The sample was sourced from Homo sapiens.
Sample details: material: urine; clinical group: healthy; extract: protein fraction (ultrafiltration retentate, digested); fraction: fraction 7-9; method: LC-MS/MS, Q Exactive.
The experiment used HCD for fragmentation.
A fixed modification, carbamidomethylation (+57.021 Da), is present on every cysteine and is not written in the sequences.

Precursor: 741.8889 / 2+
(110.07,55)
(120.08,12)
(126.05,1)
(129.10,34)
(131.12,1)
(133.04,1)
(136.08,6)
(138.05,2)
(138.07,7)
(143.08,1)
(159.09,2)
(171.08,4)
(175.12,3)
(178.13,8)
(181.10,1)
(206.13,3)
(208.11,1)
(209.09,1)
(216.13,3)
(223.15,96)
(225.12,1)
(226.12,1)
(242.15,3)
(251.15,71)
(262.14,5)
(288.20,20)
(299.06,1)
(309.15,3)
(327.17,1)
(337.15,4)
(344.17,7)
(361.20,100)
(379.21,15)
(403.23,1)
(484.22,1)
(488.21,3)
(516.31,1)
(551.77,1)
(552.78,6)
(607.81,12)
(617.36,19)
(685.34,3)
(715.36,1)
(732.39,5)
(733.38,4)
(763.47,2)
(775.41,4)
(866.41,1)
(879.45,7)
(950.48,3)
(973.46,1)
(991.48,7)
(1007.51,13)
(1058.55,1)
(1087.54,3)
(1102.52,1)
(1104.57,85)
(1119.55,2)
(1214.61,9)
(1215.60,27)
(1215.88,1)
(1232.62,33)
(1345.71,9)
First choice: HIQPGAFDTLDRL
Conf.: 99%
Lower-ranked matches: none close
Mods: none | Calculated monoisotopic mass: 1481.7627 Da | Precursor error: +0.4 ppm | Share of listed intensity explained: 82% | Backbone bonds with an ion: 10 of 12 | Measured neutral mass: 1481.763 Da
Peak annotations:
mz,ion
110.07,immonium H
120.08,immonium F
223.15,a2
226.12,internal-QP
242.15,internal-IQ
251.15,b2
288.20,y2
361.20,b3-H2O
379.21,b3
403.23,y3
488.21,internal-PGAFD
516.31,y4
552.78,y10 2+
607.81,y11-H2O 2+
617.36,y5
715.36,y6-NH3
732.39,y6
733.38,parent-NH3 2+
866.41,b8
879.45,y7
1007.51,y9
1087.54,y10-NH3
1104.57,y10
1214.61,y11-H2O
1215.60,y11-NH3
1232.62,y11
1345.71,y12